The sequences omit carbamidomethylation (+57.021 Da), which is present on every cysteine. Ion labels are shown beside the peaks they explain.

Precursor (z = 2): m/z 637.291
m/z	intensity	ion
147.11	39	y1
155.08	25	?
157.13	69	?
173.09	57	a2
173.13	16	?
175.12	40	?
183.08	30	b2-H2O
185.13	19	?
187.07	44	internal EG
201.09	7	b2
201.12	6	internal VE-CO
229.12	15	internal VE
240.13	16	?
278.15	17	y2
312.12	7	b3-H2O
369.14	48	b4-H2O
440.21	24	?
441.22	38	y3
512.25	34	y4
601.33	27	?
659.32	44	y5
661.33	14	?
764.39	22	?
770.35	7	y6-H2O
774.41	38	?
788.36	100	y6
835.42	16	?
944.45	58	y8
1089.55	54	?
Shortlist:
1. EAEGVEFAYMK (firm)
PTMs: none; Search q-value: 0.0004; Precursor neutral mass: 1272.567 Da

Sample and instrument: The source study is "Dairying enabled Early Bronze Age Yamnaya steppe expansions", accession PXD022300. Sample conditions: organism: Homo sapiens; material: dental calculus (ancient). The sample was digested using trypsin. Instrument used: Q Exactive HF.